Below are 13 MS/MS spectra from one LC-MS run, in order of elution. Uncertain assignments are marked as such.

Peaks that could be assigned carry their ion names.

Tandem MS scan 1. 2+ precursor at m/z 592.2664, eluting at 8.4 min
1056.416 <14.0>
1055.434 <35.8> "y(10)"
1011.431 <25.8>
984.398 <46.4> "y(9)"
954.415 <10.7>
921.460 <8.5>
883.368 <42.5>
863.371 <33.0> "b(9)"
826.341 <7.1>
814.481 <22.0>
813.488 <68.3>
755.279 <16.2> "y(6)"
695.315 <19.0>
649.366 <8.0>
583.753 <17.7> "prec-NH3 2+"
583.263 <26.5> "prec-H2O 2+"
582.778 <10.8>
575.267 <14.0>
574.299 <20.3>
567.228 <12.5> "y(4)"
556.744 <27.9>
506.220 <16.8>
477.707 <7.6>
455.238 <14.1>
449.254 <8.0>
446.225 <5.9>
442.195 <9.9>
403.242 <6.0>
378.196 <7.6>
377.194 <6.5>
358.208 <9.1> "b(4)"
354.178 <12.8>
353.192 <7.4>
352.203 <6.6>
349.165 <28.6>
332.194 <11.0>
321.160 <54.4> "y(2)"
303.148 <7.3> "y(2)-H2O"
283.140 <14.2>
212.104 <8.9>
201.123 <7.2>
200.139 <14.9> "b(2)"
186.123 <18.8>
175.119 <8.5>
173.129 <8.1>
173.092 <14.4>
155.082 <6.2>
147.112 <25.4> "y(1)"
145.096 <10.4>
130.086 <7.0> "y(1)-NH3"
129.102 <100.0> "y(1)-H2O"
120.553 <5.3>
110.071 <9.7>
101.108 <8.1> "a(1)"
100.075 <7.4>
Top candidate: KATGAGMMDC[+71.0371]K, probability 90%
Protein: Elongation factor Ts (tsf, F0RC27); Position in protein: 14-24; Species: Cellulophaga lytica; Neutral mass: 1182.518 Da

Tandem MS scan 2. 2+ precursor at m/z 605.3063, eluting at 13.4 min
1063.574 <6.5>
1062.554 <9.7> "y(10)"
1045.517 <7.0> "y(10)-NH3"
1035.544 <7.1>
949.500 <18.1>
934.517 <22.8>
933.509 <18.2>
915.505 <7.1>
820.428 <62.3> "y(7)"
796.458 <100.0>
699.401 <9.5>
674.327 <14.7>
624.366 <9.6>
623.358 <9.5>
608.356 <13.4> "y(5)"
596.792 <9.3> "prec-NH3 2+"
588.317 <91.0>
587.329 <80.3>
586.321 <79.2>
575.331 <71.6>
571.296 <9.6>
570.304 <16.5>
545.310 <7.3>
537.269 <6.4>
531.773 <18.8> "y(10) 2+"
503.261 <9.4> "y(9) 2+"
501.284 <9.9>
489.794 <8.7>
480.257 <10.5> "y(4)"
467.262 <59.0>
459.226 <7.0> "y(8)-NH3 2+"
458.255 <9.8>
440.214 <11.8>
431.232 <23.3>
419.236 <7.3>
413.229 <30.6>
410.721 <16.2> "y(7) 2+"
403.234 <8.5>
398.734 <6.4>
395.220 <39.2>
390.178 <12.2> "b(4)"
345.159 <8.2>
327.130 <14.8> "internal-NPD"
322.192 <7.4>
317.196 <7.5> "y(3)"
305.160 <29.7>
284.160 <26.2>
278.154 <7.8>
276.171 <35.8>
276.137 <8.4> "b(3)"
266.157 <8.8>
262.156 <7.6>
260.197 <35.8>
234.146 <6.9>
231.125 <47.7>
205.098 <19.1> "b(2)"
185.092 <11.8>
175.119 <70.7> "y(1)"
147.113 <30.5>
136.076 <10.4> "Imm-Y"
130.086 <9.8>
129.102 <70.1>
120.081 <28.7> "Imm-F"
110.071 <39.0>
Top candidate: FGANPDKYAAR, probability 99%
Molecular formula: C54H80N16O16; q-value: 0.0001; Protein: Peptidoglycan-binding lysin domain protein (Celly_0224, F0RH21); Position in protein: 726-736; Species: Cellulophaga lytica; Neutral mass: 1208.598 Da

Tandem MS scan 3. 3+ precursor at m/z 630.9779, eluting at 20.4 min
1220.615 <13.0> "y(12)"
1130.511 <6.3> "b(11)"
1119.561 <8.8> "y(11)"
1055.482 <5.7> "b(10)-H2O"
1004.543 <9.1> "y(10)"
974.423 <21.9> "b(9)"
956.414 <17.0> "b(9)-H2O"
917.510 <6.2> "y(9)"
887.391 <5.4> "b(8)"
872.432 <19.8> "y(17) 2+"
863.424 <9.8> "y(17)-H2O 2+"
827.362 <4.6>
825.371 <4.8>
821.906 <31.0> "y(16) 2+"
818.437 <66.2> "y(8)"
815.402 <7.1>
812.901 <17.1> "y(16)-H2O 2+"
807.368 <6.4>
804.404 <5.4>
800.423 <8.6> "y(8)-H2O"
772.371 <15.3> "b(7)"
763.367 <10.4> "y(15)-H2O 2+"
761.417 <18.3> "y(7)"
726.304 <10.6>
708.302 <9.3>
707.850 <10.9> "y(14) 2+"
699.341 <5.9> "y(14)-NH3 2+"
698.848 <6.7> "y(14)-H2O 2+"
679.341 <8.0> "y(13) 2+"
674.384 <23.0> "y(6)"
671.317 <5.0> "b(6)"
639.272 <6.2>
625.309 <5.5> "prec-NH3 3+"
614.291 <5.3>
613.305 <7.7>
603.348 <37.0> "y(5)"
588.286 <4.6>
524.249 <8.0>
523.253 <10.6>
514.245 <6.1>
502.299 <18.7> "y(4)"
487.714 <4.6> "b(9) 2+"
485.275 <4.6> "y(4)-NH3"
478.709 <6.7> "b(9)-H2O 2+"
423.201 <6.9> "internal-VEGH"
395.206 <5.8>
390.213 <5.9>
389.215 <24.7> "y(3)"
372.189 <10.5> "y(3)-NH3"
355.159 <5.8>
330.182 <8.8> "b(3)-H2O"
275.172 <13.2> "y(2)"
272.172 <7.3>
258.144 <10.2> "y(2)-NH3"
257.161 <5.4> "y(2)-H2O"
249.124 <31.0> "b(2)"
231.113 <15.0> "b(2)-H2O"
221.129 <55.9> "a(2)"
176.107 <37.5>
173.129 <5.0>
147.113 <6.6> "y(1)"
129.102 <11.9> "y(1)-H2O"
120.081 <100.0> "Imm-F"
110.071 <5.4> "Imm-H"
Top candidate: FTVEGHTDSVGSATLNQK, probability 99%
Molecular formula: C80H127N23O30; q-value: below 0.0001; Protein: OmpA/MotB domain protein (Celly_1243, F0RGP2); Position in protein: 380-397; Species: Cellulophaga lytica; Neutral mass: 1889.912 Da

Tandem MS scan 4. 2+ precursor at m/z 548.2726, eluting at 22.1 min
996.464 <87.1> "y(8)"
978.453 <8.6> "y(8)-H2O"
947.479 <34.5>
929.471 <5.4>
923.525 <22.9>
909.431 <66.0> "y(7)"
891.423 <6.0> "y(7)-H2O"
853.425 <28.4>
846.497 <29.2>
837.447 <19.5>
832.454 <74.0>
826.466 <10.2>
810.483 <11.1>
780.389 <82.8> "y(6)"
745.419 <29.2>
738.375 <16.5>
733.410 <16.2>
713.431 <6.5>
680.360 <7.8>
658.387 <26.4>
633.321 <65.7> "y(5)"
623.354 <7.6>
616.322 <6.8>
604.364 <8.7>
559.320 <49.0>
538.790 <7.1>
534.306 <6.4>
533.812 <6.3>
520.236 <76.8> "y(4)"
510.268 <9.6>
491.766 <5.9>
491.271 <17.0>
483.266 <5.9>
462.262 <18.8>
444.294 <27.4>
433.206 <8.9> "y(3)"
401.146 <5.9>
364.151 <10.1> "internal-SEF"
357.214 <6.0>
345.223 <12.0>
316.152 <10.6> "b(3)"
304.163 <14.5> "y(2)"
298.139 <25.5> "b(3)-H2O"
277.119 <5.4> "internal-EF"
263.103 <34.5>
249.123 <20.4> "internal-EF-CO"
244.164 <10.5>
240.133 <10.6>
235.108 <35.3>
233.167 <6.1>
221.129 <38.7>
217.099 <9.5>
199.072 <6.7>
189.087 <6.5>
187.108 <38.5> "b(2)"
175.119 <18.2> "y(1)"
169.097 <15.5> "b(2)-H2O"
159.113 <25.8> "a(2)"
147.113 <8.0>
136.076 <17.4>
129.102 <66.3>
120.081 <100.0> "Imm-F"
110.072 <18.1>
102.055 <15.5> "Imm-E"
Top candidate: VSEFLSEER, probability 99%
Molecular formula: C47H74N12O18; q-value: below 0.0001; Protein: Malate dehydrogenase (mdh, F0RGC3); Position in protein: 194-202; Species: Cellulophaga lytica; Neutral mass: 1094.531 Da
Apparently also in the isolation window: FDSSVDVAVR, 2+, precursor 547.78. Ions: b(2) 263.10, y(3) 345.22, y(4) 444.29, y(5) 559.32, y(6) 658.39, y(7) 745.42, y(8) 832.45, y(9) 947.48

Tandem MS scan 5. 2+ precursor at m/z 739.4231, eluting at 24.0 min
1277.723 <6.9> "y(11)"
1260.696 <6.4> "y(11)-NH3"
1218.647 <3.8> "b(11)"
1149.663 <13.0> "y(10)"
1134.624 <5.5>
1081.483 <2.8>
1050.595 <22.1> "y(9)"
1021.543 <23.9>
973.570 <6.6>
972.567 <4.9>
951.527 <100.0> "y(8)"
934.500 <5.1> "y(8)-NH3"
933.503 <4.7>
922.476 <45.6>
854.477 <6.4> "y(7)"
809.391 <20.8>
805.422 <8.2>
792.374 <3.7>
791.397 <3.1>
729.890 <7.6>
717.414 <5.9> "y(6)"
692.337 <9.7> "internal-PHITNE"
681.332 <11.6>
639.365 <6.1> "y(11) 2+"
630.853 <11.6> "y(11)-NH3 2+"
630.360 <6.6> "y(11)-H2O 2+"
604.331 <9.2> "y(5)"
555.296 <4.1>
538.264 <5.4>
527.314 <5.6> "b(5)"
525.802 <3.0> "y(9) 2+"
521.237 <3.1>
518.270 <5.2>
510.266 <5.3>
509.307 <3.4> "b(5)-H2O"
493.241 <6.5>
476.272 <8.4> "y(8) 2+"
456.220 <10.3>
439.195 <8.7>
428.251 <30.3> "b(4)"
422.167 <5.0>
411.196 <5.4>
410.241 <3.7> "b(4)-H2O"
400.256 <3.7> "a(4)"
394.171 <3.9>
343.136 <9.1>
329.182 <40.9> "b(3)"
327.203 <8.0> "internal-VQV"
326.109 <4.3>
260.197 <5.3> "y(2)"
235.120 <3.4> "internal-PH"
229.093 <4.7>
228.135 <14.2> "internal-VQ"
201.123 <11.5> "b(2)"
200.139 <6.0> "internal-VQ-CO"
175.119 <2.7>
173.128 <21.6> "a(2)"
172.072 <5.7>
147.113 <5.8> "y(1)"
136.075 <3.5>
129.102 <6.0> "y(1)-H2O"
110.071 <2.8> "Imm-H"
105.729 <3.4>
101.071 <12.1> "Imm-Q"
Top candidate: TVQVVPHITNEIK, probability 99%
Molecular formula: C66H112N18O20; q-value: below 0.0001; Protein: CTP synthase (pyrG, F0RH17); Position in protein: 113-125; Species: Cellulophaga lytica; Neutral mass: 1476.832 Da
Apparently also in the isolation window: NGGNLVIQYNTAGR, 2+, precursor 738.88. Ions: b(2) 172.07, y(1) 175.12, b(3) 229.09, b(4) 343.14, b(5) 456.22, y(5) 518.27, y(6) 681.33, y(7) 809.39, y(8) 922.48, y(9) 1021.54, y(10) 1134.62

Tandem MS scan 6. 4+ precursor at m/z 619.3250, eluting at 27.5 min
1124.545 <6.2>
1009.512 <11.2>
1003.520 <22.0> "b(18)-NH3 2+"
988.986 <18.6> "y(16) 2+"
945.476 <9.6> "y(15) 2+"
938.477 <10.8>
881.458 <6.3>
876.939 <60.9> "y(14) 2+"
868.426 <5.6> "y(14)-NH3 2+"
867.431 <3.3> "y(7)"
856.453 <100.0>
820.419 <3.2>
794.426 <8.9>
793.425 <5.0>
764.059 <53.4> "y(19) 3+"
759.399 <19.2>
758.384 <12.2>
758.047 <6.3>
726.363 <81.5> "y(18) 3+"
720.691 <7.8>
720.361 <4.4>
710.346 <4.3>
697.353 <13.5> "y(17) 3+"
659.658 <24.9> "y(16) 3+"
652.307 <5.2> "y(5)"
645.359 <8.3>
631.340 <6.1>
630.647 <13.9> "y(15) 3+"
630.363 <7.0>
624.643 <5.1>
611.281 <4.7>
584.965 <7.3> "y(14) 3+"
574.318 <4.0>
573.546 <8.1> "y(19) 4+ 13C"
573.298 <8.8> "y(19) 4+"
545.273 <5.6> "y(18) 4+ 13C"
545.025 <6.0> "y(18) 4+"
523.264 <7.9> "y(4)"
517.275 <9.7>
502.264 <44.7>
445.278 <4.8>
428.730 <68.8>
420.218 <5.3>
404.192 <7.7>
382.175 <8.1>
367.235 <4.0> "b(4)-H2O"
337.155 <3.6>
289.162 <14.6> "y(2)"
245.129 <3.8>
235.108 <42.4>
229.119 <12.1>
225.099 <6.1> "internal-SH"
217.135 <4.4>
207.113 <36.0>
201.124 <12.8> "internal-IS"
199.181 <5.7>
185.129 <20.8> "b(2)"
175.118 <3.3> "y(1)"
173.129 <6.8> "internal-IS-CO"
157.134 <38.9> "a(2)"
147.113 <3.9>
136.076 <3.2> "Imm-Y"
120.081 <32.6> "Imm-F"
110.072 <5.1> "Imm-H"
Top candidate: ALISISHPNFREELSKEAYNR, probability 99%
Molecular formula: C109H172N32O34; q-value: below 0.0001; Protein: Acetyl-CoA hydrolase/transferase (Celly_2056, F0REA3); Position in protein: 399-419; Species: Cellulophaga lytica; Neutral mass: 2473.271 Da
Apparently also in the isolation window: SFFPNAEAQVK, 2+, precursor 619.31. Ions: y(1) 147.11, b(2) 235.11, b(3) 382.18, y(4) 445.28, y(5) 574.32, y(6) 645.36, y(7) 759.40, y(8) 856.45

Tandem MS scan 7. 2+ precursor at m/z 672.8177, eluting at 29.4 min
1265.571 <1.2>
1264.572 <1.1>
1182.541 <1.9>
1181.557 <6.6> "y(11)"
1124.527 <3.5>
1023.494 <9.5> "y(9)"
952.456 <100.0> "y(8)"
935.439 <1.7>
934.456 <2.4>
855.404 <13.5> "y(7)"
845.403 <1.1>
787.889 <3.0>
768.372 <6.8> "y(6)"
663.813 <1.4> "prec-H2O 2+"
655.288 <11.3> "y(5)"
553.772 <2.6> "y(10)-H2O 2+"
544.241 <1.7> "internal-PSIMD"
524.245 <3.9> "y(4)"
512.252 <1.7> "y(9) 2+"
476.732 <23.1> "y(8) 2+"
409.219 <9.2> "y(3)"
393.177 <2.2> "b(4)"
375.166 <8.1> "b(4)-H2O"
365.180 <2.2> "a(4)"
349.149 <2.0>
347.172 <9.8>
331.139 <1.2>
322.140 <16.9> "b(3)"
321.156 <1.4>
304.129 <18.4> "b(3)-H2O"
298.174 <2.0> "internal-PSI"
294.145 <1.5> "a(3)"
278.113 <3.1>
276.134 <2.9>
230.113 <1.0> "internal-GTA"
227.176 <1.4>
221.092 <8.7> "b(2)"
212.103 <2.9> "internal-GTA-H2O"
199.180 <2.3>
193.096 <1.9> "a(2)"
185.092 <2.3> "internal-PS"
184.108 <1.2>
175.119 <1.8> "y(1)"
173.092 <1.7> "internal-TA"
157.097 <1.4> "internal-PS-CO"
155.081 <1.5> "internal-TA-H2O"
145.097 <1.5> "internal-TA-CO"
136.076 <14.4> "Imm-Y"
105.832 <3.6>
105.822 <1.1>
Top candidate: YGTAPSIMDYAR, probability 99%
Molecular formula: C59H89N15O19S; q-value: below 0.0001; Protein: Zinc-dependent metalloprotease (Celly_0681, F0RBB3); Position in protein: 481-492; Species: Cellulophaga lytica; Neutral mass: 1343.621 Da

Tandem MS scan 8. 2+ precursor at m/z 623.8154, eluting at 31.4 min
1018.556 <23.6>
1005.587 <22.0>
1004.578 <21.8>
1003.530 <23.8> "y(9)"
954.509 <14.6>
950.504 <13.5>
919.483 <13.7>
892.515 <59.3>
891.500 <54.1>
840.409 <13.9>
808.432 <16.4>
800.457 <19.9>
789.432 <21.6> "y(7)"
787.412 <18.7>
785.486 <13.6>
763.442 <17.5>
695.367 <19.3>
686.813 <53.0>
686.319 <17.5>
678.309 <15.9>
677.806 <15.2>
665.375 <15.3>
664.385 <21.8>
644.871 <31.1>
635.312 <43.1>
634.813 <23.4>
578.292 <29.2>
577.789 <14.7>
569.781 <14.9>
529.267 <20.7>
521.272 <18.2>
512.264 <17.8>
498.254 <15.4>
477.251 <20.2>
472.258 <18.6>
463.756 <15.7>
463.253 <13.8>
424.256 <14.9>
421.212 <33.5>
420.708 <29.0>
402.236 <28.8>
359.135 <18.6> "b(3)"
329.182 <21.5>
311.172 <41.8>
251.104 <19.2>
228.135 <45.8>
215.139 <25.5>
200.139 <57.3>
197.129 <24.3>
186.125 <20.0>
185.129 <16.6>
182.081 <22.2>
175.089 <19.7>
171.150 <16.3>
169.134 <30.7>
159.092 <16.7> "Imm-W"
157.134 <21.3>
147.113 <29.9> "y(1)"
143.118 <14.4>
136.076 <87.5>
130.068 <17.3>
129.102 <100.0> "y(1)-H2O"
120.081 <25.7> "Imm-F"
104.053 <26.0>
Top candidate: GWDVSALSFHK, probability 65%; anything else, probability 35%
Neutral mass: 1245.616 Da

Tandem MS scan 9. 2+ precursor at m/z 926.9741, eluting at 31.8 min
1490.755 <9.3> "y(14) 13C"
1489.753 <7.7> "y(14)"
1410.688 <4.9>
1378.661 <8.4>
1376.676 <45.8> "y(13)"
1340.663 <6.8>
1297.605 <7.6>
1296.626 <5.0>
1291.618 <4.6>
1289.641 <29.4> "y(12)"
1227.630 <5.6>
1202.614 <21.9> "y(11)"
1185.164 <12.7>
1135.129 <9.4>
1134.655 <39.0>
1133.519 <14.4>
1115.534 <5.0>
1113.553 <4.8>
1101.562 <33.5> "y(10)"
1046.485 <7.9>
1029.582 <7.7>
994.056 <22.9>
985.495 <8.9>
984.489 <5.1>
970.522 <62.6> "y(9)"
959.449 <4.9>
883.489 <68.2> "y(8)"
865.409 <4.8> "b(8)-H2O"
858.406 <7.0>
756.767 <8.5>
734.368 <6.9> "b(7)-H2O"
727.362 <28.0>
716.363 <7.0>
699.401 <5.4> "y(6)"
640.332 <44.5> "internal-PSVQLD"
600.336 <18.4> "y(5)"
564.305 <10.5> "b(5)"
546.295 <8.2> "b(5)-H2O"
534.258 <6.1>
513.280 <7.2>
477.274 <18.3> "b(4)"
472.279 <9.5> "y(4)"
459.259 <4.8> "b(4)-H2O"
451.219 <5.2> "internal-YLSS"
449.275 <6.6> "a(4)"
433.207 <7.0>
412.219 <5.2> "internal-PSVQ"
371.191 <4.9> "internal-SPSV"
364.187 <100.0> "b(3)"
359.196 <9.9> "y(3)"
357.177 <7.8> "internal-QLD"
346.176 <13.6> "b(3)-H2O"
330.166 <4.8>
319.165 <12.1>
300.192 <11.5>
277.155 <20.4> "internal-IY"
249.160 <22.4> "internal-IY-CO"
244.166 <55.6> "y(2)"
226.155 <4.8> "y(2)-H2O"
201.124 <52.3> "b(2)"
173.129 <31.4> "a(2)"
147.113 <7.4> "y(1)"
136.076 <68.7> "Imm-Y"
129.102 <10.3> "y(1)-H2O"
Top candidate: SIYLSSTMSPSVQLDPK, probability 99%
Molecular formula: C81H133N19O28S; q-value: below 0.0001; Protein: Large ribosomal subunit protein uL1 (rplA, F0RA33); Position in protein: 211-227; Species: Cellulophaga lytica; Neutral mass: 1851.934 Da

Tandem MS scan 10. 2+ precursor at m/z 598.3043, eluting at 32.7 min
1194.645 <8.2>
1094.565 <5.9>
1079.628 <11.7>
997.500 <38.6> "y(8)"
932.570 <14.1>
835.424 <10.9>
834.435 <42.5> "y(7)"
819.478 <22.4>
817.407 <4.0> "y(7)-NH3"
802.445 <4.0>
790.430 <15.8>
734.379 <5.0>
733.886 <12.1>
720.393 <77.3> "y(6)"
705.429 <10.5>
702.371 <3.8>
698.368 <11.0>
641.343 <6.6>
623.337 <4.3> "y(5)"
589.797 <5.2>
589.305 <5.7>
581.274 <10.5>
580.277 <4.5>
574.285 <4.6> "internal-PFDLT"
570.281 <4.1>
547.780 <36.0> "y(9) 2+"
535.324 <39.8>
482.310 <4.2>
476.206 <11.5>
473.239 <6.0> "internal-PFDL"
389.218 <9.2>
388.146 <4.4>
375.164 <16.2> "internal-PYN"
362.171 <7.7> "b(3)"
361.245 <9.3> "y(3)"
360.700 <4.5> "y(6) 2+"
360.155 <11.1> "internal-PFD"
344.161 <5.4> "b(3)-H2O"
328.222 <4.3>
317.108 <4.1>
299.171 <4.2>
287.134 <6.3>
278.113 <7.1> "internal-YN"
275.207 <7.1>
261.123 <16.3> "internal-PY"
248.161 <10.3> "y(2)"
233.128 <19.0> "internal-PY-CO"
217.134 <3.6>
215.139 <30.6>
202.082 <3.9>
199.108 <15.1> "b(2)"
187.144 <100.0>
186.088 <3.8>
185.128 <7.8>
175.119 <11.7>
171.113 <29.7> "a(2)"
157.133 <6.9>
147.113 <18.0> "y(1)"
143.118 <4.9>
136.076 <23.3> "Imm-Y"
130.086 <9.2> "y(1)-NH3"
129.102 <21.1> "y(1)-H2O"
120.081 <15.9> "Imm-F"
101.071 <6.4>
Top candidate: TPYNPFDLTK, probability 99%
Molecular formula: C56H82N12O17; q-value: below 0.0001; Protein: catalase (Celly_3031, F0RDA6); Position in protein: 271-280; Species: Cellulophaga lytica; Neutral mass: 1194.594 Da
Apparently also in the isolation window: TIIANSDFLNGLPYKK, 3+, precursor 598.67. Ions: b(2) 215.14, y(2) 275.21, b(3) 328.22, y(4) 535.32, y(6) 705.43, y(7) 819.48, y(9) 1079.63, y(10) 1194.65

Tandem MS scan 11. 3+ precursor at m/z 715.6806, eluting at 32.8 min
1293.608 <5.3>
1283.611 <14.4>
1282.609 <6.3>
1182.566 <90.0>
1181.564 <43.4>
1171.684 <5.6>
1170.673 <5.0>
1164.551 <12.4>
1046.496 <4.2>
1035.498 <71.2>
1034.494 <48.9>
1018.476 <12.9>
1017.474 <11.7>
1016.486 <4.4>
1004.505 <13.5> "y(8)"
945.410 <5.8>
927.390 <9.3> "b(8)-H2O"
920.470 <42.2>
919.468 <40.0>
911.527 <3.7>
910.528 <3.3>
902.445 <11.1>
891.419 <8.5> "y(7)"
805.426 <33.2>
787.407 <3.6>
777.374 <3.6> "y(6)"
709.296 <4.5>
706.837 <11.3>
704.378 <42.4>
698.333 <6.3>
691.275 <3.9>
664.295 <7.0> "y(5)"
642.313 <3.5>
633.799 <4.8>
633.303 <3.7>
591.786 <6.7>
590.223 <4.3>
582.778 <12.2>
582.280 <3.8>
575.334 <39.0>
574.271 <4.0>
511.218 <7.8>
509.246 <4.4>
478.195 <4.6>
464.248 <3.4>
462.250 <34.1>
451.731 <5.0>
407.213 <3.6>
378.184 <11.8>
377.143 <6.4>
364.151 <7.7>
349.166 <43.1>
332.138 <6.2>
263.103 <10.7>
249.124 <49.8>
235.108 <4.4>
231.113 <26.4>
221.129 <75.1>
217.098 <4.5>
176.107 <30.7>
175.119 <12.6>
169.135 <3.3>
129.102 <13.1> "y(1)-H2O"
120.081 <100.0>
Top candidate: EMDEKTPNPVINLMEEQK, probability 90%
Molecular formula: C90H149N23O33S2; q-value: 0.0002; Protein: CTP synthase (pyrG, F0RH17); Position in protein: 408-425; Species: Cellulophaga lytica; Neutral mass: 2144.020 Da

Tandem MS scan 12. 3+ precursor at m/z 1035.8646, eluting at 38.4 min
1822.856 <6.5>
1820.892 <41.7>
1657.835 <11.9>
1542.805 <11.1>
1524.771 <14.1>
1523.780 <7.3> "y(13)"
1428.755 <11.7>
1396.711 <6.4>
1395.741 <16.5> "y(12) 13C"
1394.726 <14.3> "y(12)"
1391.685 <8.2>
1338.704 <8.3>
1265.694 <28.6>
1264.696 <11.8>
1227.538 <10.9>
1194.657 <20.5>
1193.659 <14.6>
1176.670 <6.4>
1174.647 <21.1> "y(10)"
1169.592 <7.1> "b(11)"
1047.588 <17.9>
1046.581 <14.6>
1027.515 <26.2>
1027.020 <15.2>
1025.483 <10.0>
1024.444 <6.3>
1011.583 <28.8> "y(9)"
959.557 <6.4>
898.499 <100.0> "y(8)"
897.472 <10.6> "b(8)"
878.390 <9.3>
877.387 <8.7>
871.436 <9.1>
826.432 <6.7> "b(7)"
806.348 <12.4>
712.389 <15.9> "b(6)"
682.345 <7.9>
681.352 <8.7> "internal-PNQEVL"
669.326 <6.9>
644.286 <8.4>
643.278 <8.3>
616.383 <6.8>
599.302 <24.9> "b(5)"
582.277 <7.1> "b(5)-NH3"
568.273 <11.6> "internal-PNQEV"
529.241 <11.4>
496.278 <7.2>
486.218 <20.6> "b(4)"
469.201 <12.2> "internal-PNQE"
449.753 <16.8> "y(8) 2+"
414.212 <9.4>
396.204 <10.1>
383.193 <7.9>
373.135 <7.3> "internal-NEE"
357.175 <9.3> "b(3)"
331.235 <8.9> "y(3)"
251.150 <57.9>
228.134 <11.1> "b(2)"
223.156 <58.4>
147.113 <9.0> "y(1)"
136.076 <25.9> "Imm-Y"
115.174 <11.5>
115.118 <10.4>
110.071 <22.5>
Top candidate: INEELINAQGSSVNIEGYYLPNQEVLAK, probability 99%
Molecular formula: C137H217N35O47; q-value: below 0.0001; Protein: Isocitrate dehydrogenase [NADP] (Celly_0015, F0RFA8); Position in protein: 694-721; Species: Cellulophaga lytica; Neutral mass: 3104.572 Da
Apparently also in the isolation window: HIYDNYAFSTEILAASVR, 2+, precursor 1035.52. Ions: b(2) 251.15, b(3) 414.21, b(4) 529.24, b(6) 806.35, b(7) 877.39, y(9) 959.56, y(10) 1046.58, y(11) 1193.66, y(12) 1264.70

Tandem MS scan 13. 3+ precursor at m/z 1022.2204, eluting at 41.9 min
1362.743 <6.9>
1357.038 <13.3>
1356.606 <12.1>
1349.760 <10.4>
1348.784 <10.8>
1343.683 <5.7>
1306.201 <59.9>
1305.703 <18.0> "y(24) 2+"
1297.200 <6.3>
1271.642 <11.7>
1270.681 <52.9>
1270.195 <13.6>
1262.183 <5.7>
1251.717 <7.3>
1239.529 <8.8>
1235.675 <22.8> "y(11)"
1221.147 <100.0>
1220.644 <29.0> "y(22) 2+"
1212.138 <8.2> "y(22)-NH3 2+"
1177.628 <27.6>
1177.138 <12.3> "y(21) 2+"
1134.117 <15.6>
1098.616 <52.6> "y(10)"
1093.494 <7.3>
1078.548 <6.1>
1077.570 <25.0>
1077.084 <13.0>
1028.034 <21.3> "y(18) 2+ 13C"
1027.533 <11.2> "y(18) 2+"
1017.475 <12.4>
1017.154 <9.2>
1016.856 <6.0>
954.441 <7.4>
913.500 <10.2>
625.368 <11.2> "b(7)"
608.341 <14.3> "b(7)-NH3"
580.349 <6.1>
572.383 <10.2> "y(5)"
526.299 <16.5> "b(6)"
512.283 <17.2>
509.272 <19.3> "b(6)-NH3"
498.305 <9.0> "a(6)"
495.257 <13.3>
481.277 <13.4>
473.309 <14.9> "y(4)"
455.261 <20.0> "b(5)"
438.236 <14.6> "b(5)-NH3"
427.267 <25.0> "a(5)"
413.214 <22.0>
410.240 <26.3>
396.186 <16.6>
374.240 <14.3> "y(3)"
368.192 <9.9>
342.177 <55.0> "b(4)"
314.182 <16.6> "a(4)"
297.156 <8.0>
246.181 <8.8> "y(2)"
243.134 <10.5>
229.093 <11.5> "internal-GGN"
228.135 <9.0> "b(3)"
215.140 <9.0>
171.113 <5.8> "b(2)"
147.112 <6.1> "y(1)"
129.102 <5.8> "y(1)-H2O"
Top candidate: IGGNIAVSSLVNDDFTILHPDNTVVVQVK, probability 99%
Molecular formula: C136H222N36O44; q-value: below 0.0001; Protein: Large ribosomal subunit protein bL25 (rplY, F0RBH4); Position in protein: 150-178; Species: Cellulophaga lytica; Neutral mass: 3063.639 Da

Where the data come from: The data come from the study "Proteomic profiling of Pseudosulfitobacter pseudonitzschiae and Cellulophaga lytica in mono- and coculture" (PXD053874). Organisms in this study: Cellulophaga lytica and Pseudosulfitobacter pseudonitzschiae. Conditions of this sample: material: cells from agar colonies; medium: RMAR agar (1.2% agar). Cleaved with trypsin. Recorded with HCD fragmentation (instrument: Orbitrap Exploris 480).